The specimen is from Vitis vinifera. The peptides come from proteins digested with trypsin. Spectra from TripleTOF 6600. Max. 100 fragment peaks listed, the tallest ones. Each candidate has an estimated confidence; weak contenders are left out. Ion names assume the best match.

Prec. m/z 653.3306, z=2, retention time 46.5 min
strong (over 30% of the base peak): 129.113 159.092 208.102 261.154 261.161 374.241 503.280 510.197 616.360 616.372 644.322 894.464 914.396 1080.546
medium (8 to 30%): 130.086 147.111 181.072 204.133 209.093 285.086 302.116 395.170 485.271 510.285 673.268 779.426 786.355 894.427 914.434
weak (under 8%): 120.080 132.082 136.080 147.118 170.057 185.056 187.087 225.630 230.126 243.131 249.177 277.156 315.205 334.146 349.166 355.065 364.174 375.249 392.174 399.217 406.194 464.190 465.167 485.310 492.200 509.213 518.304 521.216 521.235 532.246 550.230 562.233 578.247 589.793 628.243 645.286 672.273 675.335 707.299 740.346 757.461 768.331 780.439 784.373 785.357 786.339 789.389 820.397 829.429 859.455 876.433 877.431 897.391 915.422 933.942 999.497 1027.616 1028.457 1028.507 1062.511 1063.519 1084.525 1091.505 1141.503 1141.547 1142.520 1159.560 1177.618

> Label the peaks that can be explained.
y1 +K 147.111, y2 +G 204.133, y3 +G 261.154, y4 +I 374.241, y5 +E 503.280, y6 +I 616.372, y7 +Y 779.426, y8 +D 894.464, y9 +W 1080.546, y10 +P 1177.618, b10 1159.560, y1-NH3 130.086, y5-H2O 485.271, y5-H2O^2 243.131, y8-H2O 876.433, y8-NH3 877.431, y9-H2O 1062.511, y9-NH3 1063.519, y9-NH3^2 532.246, b2-H2O 208.102, b2-NH3 209.093, b3-NH3 395.170, b4-H2O 509.213, b4-NH3 510.197, b5-H2O 672.273, b5-NH3 673.268, b6-H2O 785.357, b6-NH3 786.339, b7-H2O 914.396, b7-NH3 915.422, b8-NH3 1028.457, b9-H2O 1084.525, b10-H2O 1141.547, b10-NH3 1142.520, precursor-H2O^2 644.322, int. YI 277.156, int. WD 302.116, int. YIE 406.194, int. PWDY 562.233, immonium W 159.092, y4+i 375.249, y7+i 780.439

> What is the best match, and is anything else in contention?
{"QPWDYIEIGGK": "99%"}